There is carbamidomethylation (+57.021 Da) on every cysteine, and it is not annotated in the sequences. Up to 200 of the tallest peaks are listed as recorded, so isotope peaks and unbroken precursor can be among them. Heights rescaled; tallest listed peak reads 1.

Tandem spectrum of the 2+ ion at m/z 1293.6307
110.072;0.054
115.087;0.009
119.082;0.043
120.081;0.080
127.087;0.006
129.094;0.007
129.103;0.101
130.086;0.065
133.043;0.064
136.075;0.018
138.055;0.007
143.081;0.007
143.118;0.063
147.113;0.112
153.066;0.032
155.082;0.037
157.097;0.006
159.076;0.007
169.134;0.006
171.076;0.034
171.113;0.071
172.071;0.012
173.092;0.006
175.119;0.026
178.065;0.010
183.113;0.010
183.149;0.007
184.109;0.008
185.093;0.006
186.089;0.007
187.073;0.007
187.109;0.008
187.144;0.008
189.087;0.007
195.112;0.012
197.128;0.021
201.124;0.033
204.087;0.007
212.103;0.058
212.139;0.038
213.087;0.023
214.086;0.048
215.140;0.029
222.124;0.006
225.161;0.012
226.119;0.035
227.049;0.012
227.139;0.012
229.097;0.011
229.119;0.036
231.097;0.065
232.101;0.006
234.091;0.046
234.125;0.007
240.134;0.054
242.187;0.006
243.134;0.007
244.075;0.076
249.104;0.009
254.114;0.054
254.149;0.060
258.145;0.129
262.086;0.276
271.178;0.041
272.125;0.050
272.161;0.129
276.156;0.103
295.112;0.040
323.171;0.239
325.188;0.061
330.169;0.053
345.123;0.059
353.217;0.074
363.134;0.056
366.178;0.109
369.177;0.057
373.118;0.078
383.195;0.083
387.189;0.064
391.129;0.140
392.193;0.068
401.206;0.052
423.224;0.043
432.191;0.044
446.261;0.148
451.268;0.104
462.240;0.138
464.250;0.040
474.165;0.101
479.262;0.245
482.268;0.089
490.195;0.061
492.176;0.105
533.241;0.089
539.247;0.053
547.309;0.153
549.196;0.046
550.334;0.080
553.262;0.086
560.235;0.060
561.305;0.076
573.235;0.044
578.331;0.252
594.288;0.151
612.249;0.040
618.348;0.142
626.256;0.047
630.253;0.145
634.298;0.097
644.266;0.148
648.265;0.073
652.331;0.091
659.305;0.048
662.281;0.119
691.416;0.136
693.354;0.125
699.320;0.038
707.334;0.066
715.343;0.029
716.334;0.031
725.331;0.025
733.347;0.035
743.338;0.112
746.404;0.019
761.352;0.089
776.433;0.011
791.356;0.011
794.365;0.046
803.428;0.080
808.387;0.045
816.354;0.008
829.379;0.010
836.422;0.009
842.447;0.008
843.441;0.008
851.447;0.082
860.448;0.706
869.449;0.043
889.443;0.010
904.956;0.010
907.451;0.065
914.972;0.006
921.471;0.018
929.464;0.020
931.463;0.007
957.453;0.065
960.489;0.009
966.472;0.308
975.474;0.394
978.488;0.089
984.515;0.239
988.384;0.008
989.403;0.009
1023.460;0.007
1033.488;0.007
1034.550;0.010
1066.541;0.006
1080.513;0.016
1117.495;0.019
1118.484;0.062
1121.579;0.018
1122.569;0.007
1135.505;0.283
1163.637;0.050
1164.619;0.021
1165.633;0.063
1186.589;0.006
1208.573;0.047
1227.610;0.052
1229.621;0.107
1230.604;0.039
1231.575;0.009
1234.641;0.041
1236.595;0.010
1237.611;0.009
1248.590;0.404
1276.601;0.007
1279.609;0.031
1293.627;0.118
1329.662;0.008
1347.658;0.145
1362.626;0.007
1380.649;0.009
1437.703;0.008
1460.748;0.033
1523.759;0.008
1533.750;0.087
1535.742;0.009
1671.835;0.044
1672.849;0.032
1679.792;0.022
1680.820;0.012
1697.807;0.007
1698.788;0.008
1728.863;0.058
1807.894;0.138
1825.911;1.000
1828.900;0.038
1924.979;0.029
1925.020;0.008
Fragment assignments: [(147.113, "y_1 +K"), (276.156, "y_2 +E"), (446.261, "y_4 +GL"), (547.309, "y_5 +T"), (618.348, "y_6 +A"), (746.404, "y_7 +Q"), (803.428, "y_8 +G"), (860.448, "y_9 +G"), (975.474, "y_10 +N(+0.98)"), (1135.505, "y_11 +C"), (1248.590, "y_12 +L"), (1347.658, "y_13 +V"), (1460.748, "y_14 +L"), (1671.835, "y_16 +PN"), (836.422, "y_16^2"), (1728.863, "y_17 +G"), (1825.911, "y_18 +P"), (1924.979, "y_19 +V"), (1208.573, "y_23^2"), (171.113, "b_2 +GI"), (272.161, "b_3 +T"), (432.191, "b_4 +C"), (533.241, "b_5 +T"), (662.281, "b_6 +E"), (761.352, "b_7 +V"), (129.103, "y_1-18"), (130.086, "y_1-17"), (258.145, "y_2-18"), (1117.495, "y_11-18"), (1118.484, "y_11-17"), (1807.894, "y_18-18"), (254.149, "b_3-18"), (644.266, "b_6-18"), (743.338, "b_7-18"), (143.118, "a_2"), (1293.627, "prec^2"), (127.087, "PG-28 internal"), (155.082, "PG internal"), (159.076, "TG internal"), (169.134, "VP-28 internal"), (173.092, "AT internal"), (184.109, "PN-28 internal"), (186.089, "GQ internal"), (187.144, "IT-28 internal"), (197.128, "VP internal"), (201.124, "EV-28 internal"), (212.103, "PN internal"), (213.087, "TE-18 internal"), (215.140, "IT internal"), (229.119, "EV internal"), (231.097, "TE internal"), (234.091, "TC-28 internal"), (243.134, "LE internal"), (244.075, "TC-18 internal"), (262.086, "TC internal"), (325.188, "PNL internal"), (330.169, "TEV internal"), (345.123, "TCT-18 internal"), (363.134, "TCT internal"), (366.178, "PGPN internal"), (373.118, "CTE-18 internal"), (383.195, "EVPG internal"), (391.129, "CTE internal"), (401.206, "TGLE internal"), (479.262, "PGPNL internal"), (490.195, "CTEV internal"), (492.176, "TCTE internal"), (578.331, "PGPNLV internal"), (133.043, "imm. C(cam)"), (232.101, "TE internal+i"), (1672.849, "y_16+i")]
Likeliest peptide: GITCTEVPGPNLVLCN(+0.98)GGQATGLEK
Conf.: firm
Competing matches: none found
Elemental formula: C108H180N30O39S2 | Error: +0.1 ppm | Share of listed intensity explained: 59% | Bond coverage: 21 of 24 | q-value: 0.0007 | Source protein: Alkylated DNA repair protein alkB homolog 8 (LOC118263392, A0A9R0F4A7) | Position in protein: 23-47 | Organism: Spodoptera frugiperda | Stretches of unproven order: G1-I2, P10-N11, G22-L23

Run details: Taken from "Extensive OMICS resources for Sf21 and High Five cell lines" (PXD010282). The study covers Spodoptera frugiperda and Trichoplusia ni. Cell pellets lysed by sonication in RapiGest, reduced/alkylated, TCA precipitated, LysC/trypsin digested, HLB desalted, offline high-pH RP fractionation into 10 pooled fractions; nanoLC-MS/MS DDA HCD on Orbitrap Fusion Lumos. The proteins underwent trypsin digestion. The peak lists were processed by MaxQuant, which moves fragments of known charge to their 1+ m/z.